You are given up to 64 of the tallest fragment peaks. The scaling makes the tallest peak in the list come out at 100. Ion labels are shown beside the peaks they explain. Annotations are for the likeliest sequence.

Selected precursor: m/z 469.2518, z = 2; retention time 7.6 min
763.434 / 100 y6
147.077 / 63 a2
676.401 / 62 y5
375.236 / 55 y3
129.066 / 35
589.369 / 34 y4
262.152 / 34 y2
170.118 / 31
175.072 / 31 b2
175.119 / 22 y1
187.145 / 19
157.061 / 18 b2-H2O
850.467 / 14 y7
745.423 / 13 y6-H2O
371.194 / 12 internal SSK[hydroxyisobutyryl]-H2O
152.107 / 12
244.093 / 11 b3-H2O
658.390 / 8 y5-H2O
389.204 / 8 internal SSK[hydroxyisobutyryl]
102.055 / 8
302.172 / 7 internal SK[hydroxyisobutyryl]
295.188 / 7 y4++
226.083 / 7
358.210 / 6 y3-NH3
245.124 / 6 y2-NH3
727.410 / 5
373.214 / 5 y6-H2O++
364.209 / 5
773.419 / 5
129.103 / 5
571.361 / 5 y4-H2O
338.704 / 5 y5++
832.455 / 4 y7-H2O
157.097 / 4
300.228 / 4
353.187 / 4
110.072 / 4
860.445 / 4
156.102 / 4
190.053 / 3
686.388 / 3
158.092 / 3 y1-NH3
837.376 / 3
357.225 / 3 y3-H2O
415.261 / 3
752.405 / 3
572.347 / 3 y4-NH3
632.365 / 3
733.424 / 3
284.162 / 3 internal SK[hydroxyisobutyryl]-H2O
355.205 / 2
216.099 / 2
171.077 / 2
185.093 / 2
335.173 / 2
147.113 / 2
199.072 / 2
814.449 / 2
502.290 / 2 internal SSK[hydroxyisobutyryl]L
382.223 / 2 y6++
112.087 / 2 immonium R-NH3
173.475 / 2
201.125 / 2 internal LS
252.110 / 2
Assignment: SSSSK[hydroxyisobutyryl]LSR 0.90
PTMs: hydroxyisobutyrylation on K5; Chemical formula: C37H68N12O16; Bonds covered: 7 of 7; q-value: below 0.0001; Precursor neutral mass: 936.489 Da; Order not fixed by the main ion series: none

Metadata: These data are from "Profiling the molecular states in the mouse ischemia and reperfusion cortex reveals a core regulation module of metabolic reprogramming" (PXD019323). The analysed material came from Mus musculus. Proteolysis was carried out with trypsin. Spectra from Q Exactive Plus, fragmentation method HCD.